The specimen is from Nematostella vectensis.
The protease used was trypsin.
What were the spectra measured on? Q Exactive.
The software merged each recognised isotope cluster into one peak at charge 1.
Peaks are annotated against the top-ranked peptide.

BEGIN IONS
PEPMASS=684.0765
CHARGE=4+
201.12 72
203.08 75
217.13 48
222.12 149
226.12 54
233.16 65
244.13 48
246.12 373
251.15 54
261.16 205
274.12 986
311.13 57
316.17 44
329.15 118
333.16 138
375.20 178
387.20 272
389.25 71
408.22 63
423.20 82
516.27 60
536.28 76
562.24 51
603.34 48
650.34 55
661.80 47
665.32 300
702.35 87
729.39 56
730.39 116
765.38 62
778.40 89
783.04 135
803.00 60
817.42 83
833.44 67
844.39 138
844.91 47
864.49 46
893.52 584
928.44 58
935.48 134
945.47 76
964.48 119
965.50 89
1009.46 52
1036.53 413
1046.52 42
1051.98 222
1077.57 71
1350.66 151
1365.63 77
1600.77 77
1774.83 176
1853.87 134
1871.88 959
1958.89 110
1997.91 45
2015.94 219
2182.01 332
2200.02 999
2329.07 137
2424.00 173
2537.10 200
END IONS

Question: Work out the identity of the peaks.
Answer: 261.16 = y2 +NK; 389.25 = y3 +K; 603.34 = y5 +VD; 833.44 = y7 +TE; 964.48 = y8 +M; 1077.57 = y9 +L; 1600.77 = y14; 1774.83 = y16 +SS; 1871.88 = y17 +P; 2015.94 = y19 +GS; 1051.98 = y20(2+) +S; 2200.02 = y21 +P; 783.04 = y22(3+) +F; 274.12 = b2 +SW; 387.20 = b3 +I; 244.13 = y2-NH3; 1853.87 = y17-H2O; 1997.91 = y19-H2O; 2182.01 = y21-H2O; 2329.07 = y22-H2O; 516.27 = b4-H2O; 246.12 = a2; 251.15 = int(HL); 329.15 = int(PSGS)

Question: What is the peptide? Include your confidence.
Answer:
- SWIFPSGSPSSGEAEHLMTEVDKNK, confident, 99%